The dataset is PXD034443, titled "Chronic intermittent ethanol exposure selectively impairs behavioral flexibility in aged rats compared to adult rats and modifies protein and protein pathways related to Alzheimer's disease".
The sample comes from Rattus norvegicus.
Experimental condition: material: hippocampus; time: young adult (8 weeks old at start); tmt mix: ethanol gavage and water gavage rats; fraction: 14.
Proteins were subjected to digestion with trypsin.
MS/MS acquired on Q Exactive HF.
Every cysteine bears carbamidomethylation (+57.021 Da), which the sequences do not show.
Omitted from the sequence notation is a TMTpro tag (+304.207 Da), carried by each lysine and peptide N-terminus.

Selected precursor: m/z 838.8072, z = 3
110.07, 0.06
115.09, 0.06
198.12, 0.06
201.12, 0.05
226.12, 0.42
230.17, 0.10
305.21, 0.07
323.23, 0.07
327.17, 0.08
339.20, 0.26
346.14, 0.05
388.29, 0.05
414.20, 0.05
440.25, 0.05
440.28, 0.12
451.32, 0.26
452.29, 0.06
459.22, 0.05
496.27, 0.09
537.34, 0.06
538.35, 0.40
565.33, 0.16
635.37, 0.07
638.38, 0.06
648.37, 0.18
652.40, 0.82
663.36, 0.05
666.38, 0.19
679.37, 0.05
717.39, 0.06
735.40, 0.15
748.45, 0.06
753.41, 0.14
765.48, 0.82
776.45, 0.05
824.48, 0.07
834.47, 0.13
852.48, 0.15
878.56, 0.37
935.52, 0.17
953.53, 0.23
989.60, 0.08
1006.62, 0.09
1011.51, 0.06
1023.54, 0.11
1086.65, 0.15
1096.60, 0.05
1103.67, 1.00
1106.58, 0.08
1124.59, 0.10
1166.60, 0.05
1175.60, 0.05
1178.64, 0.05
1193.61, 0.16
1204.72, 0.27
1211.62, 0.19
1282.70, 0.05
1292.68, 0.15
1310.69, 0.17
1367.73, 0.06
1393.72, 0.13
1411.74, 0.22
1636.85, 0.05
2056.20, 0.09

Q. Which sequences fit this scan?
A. LSGSNPYTSVTPQIINSK
Assignment confidence: confident

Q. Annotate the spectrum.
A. 451.32 = y_1+; 538.35 = y_2+; 652.40 = y_3+; 765.48 = y_4+; 878.56 = y_5+; 1006.62 = y_6+; 1103.67 = y_7+; 1204.72 = y_8+; 1023.54 = b_7+; 1124.59 = b_8+; 1211.62 = b_9+; 1310.69 = b_10+; 1411.74 = b_11+; 1636.85 = b_13+; 635.37 = y_3-NH3+; 748.45 = y_4-NH3+; 989.60 = y_6-NH3+; 1086.65 = y_7-NH3+; 1106.58 = b_8-H2O+; 1193.61 = b_9-H2O+; 1292.68 = b_10-H2O+; 1393.72 = b_11-H2O+; 1096.60 = a_8+; 1282.70 = a_10+; 198.12 = PQ-CO internal; 201.12 = VT internal; 226.12 = PQ internal; 327.17 = TPQ internal; 339.20 = PQI internal; 346.14 = SGSN internal; 440.25 = TPQI internal; 452.29 = PQII internal; 305.21 = whole tag

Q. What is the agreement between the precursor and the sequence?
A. Computed m/z 838.8068, giving +0.4 ppm error.

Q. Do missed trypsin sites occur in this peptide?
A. No.

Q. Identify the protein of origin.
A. Alpha-actinin-4 (Actn4, Q9QXQ0), residues 605 to 622; it is shared, with other genes numbering 3.